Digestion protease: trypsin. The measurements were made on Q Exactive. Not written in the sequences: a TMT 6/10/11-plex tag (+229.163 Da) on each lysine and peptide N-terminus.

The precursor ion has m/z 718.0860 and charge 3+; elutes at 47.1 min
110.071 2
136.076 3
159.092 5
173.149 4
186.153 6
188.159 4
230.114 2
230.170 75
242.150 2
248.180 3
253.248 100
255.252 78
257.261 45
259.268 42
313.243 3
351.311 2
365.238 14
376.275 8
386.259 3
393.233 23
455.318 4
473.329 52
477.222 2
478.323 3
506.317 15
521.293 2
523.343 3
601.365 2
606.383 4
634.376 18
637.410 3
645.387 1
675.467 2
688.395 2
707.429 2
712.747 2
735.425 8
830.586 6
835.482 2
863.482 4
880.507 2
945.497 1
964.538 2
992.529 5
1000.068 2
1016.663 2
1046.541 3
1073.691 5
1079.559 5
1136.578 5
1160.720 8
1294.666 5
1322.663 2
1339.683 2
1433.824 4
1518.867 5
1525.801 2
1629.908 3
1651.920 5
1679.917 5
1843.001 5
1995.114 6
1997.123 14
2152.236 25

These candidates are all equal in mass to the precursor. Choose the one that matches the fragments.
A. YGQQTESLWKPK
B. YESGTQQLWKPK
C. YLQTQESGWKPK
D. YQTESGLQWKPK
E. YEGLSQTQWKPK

Option C: YLQTQESGWKPK.

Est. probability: 99%
Annotated peaks: 376.275 is y1; 473.329 is y2; 830.586 is y3; 1016.663 is y4; 1073.691 is y5; 1160.720 is y6; 645.387 is y7²⁺; 1518.867 is y9; 880.507 is y11²⁺; 393.233 is b1; 506.317 is b2; 634.376 is b3; 735.425 is b4; 863.482 is b5; 992.529 is b6; 1079.559 is b7; 1136.578 is b8; 1322.663 is b9; 1679.917 is b10; 455.318 is y2-H2O; 1629.908 is y10-NH3; 365.238 is a1; 478.323 is a2; 606.383 is a3; 707.429 is a4; 835.482 is a5; 1294.666 is a9; 1651.920 is a10; 2152.236 is parent; 601.365 is internal GWK; 688.395 is internal SGWK; 136.076 is Imm-Y; 159.092 is Imm-W; 230.170 is cleaved tag